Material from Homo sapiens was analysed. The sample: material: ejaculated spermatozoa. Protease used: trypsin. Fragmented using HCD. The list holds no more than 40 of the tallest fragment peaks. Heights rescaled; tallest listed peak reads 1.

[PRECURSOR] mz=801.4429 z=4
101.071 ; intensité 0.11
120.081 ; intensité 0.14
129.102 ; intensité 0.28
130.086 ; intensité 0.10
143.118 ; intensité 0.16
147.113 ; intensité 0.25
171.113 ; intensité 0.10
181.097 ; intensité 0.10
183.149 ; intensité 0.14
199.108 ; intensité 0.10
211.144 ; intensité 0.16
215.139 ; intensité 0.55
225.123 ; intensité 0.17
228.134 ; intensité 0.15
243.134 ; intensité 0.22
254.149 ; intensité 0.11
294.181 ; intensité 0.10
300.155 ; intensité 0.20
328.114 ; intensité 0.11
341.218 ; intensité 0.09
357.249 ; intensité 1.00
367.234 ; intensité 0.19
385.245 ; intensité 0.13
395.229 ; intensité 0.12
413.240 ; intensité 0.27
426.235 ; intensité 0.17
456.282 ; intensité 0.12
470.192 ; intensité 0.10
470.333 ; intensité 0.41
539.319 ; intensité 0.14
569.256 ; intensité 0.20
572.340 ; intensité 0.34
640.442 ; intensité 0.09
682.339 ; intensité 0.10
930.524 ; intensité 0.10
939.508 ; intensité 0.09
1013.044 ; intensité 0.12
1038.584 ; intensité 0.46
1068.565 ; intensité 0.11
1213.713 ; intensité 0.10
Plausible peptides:
1) LEPTLNLLGVQFDQNVAHGIITEKPGVATK 0.60
Precursor neutral mass: 3201.742 Da
Fragment annotation: 147.113 y1, 572.340 y6, 930.524 y9, 1213.713 y12, 939.508 y18^2+, 1013.044 y19^2+, 243.134 b2, 129.102 y1-H2O, 130.086 y1-NH3, 1068.565 y20-NH3^2+, 225.123 b2-H2O, 215.139 a2, 228.134 int GVA, 254.149 int PGV, 341.218 int LNL, 385.245 int GIIT, 426.235 int PTLN, 539.319 int PTLNL, 101.071 imm Q, 120.081 imm F